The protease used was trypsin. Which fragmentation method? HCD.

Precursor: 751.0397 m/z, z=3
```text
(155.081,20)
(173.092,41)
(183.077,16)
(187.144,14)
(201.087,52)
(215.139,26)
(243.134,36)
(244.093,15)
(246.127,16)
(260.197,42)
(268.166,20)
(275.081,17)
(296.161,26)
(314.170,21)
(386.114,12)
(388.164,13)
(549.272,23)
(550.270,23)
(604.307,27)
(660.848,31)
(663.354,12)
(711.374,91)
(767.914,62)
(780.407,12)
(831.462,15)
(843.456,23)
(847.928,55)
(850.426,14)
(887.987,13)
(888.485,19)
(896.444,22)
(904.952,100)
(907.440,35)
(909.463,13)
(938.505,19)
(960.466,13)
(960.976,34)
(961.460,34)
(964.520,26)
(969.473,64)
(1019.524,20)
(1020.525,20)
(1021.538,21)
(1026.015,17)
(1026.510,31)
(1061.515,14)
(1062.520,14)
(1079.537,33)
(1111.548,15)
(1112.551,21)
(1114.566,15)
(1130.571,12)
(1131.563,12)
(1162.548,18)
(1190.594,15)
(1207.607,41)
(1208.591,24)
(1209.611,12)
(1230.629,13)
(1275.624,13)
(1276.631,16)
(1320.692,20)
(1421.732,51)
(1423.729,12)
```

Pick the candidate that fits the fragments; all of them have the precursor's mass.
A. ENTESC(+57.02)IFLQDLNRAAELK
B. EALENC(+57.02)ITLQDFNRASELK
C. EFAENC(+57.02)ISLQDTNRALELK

The peptide is EALENC(+57.02)ITLQDFNRASELK (B).

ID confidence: confident
Peak identities:
* 173.092 = a2
* 183.077 = b2-H2O
* 187.144 = int(IT-CO)
* 201.087 = b2
* 215.139 = int(IT)
* 243.134 = int(LE)
* 244.093 = int(EN)
* 260.197 = y2
* 275.081 = int(NC(+57.02))
* 296.161 = b3-H2O
* 314.170 = b3
* 388.164 = int(NC(+57.02)I)
* 604.307 = y10++
* 660.848 = y11++
* 711.374 = y12++
* 767.914 = y13++
* 847.928 = y14++
* 896.444 = y15-NH3++
* 904.952 = y15++
* 960.466 = y16-H2O++
* 964.520 = y8
* 969.473 = y16++
* 1026.015 = y17++
* 1026.510 = y17++ 13C
* 1062.520 = y9-NH3
* 1207.607 = y10
* 1320.692 = y11
* 1421.732 = y12